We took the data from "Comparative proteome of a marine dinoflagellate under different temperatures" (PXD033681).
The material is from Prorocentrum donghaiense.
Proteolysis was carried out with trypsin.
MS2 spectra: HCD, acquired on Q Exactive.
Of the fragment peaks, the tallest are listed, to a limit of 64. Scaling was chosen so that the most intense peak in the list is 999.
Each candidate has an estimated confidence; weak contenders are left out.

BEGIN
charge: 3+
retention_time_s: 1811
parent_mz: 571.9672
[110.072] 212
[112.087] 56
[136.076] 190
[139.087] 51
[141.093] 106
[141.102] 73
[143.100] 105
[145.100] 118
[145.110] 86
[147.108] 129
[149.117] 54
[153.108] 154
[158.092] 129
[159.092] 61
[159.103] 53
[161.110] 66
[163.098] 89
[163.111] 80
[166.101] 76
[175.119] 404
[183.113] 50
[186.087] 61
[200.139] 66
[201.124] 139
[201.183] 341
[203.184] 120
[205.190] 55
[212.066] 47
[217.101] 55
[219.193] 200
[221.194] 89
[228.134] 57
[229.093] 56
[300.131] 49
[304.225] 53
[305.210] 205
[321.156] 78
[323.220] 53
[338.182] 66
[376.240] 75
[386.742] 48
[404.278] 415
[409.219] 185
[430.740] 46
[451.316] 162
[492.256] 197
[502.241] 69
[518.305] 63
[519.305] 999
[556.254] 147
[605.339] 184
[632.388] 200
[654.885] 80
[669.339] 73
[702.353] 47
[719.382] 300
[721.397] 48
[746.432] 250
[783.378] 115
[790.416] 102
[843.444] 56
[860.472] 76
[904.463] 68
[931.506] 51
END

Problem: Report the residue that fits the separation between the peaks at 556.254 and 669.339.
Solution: The two peaks differ by 113.085; this matches leucine or isoleucine (L/I), residue mass 113.084.

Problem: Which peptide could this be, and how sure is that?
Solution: [+304.2054]-VDINNANIM[+15.9949]AYR
Confidence: near certain, 99%
Also possible: n/a

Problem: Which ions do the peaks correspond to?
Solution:
mz,ion
519.305,b2
404.278,b1
175.119,y1
719.382,y6-CH4SO
746.432,b4
305.210,tag ion
632.388,b3
492.256,y4-CH4SO
136.076,imm. Y
409.219,y3
605.339,y5-CH4SO
556.254,y4
158.092,y1-NH3
783.378,y6
790.416,y7-CH4SO
321.156,y2-NH3
860.472,b5
669.339,y5
904.463,y8-CH4SO
338.182,y2
200.139,internal IN-CO
186.087,internal NA
228.134,internal IN
843.444,b5-NH3
112.087,imm. R-NH3
229.093,internal NN
931.506,b6
300.131,internal NNA